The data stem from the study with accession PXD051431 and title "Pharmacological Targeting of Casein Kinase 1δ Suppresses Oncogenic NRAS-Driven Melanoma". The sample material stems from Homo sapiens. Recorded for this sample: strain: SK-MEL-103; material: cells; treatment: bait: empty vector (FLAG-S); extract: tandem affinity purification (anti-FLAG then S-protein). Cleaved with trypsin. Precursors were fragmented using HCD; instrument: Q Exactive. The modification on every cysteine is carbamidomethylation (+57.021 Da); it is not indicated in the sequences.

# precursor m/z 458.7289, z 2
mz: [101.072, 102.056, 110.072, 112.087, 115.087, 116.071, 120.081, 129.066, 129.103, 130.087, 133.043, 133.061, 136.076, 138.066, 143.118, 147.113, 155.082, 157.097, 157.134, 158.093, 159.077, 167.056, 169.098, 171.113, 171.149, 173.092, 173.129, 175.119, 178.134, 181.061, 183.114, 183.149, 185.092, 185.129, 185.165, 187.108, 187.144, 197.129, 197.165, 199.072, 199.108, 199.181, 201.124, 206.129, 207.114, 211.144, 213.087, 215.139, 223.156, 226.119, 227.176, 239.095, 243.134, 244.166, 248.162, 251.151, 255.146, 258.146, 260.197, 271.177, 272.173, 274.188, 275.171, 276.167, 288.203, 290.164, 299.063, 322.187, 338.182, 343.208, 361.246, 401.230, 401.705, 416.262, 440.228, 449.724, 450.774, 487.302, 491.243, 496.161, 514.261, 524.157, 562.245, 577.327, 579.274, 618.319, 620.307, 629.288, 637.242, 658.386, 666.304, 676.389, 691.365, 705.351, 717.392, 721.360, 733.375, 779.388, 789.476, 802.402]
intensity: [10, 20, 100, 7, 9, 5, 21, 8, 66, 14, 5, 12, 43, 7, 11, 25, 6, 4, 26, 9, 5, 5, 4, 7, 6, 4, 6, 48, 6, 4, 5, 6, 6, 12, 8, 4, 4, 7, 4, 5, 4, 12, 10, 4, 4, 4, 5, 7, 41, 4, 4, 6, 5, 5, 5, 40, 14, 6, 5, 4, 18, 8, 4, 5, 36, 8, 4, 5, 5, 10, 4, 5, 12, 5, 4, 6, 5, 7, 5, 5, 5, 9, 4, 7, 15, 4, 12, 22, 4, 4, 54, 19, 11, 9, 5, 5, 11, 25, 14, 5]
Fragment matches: 175.119 is y1 +R | 322.187 is y2 +F | 579.274 is y4 +PC | 666.304 is y5 +S | 779.388 is y6 +L | 251.151 is b2 +HL | 338.182 is b3 +S | 158.093 is y1-NH3 | 562.245 is y4-NH3 | 223.156 is a2 | 449.724 is precursor-H2O++ | 110.072 is imm H | 112.087 is imm R-NH3 | 120.081 is imm F | 133.043 is imm C(cam)
Candidate: HLSPCFR
Probability correct: 0.95
PTMs: only the fixed ones | Formula: C40H61N13O10S | Precursor error: +5.2 ppm | Explained intensity: 33% | Precursor neutral mass: 915.443 Da